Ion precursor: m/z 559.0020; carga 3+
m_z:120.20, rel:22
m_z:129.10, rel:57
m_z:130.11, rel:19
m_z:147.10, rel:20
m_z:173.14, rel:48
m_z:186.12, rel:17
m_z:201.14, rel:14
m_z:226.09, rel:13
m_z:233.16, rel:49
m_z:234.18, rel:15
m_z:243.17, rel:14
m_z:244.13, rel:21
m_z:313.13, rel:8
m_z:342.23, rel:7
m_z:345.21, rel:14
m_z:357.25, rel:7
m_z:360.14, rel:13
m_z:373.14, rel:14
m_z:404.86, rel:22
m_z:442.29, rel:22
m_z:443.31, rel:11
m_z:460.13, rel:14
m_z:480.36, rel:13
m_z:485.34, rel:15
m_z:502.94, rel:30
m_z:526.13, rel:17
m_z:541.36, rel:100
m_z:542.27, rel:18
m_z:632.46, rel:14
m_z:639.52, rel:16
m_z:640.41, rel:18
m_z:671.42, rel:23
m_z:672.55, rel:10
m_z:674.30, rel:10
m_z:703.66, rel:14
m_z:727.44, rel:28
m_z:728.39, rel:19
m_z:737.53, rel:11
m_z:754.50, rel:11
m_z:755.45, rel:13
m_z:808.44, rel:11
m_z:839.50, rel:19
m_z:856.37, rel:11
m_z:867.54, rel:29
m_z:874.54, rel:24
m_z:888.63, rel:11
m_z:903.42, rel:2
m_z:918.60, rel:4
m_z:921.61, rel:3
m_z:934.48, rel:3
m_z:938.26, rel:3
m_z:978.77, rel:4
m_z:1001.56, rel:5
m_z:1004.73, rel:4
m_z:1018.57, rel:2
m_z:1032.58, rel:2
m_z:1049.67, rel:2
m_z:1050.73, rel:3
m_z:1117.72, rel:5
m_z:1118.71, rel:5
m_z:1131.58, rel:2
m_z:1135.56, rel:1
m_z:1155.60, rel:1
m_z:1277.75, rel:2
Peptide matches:
1. VGIKDIAGIHLPTNVK [very high, 99%]
Elemental formula: C76H131N21O21
Bonds covered: 11 of 15
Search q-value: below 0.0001
Protein match: Protein arginine N-methyltransferase 9 (PRMT9, Q6P2P2)
Organism: Homo sapiens
Measured neutral mass: 1673.984 Da
Order not shown by the fragments: G2-I3, D5-I6, P12-T13, N14-V15
Ions assigned:
y_1: 147.10
y_3: 360.14
y_6: 671.42
y_7: 808.44
y_7++: 404.86
y_8: 921.61
y_9: 978.77
y_10: 1049.67
y_12: 1277.75
y_12++: 639.52
y_13++: 703.66
y_15+++: 526.13
b_8: 754.50
b_9: 867.54
b_10: 1004.73
b_10++: 502.94
b_11: 1117.72
y_3-H2O: 342.23
y_5-NH3: 541.36
y_8-H2O: 903.42
y_10-NH3: 1032.58
a_5: 485.34
a_2 or y_1-H2O: 129.10
y_5-NH3 isotope: 542.27
y_6 isotope: 672.55

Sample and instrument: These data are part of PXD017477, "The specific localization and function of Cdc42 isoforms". The sample was obtained from Homo sapiens. Sample details: strain: HEK; material: cell lysate; extract: GFP-Trap immunoprecipitation, on-bead trypsin/LysC digest; time: 2 days after transfection. Protein digestion was performed with trypsin. Instrument = Orbitrap Fusion; fragmentation = HCD. Fragment m/z values are accurate only to about 0.5.